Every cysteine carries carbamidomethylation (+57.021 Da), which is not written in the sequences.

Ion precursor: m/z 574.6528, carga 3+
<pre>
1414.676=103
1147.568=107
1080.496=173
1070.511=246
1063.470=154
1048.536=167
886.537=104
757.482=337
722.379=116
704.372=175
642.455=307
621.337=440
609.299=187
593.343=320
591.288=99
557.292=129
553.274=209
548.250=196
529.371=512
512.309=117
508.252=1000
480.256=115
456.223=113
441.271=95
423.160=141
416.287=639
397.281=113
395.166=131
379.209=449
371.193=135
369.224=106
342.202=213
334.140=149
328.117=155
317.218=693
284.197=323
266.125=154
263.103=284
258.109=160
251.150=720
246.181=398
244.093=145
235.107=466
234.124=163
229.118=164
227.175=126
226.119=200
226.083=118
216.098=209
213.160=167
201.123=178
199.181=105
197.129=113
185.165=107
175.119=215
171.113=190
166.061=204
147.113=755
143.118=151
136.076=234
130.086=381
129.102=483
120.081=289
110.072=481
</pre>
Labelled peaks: y1 at 147.113 | y2 at 246.181 | y3 at 317.218 | y4 at 416.287 | y5 at 529.371 | y6 at 642.455 | y7 at 757.482 | b2 at 251.150 | b3 at 379.209 | b4 at 508.252 | b5 at 621.337 | b6 at 722.379 | b9 at 1080.496 | y1-H2O at 129.102 | y1-NH3 at 130.086 | b6-H2O at 704.372 | b9-NH3 at 1063.470 | a4 at 480.256 | a5 at 593.343 | internal VA-CO at 143.118 | internal VA at 171.113 | internal LV-CO at 185.165 | internal LL-CO at 199.181 | internal DL-CO at 201.123 | internal LV at 213.160 | internal TN at 216.098 | internal NE-H2O at 226.083 | internal LL at 227.175 | internal DL at 229.118 | internal NE at 244.093 | internal QE at 258.109 | internal HQ at 266.125 | internal LVA at 284.197 | internal DLL at 342.202 | internal QEI at 371.193 | internal HQE at 395.166 | internal LLVA at 397.281 | internal DLLV at 441.271 | H immonium at 110.072
Shortlist: {"IHQEITNEDLLVAVK": 0.99}
Formula: C76H128N20O25; Calculated monoisotopic mass: 1720.9359 Da; Backbone bonds with an ion: 12 of 14; Protein's organism: Spodoptera frugiperda; Precursor neutral mass: 1720.937 Da; Residues whose order the peaks leave open: I1-H2, N7-E8

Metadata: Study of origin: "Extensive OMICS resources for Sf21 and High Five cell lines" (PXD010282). The study's record names Spodoptera frugiperda and Trichoplusia ni. Experimental condition: strain: Sf21; material: cells; extract: tryptic peptides, high pH reversed-phase prefractionated; method: MaxQuant Andromeda peak list, HCD FTMS. Proteins were digested with trypsin. Peaks come from MaxQuant's processed lists, in which most multiply charged fragments are given as 1+.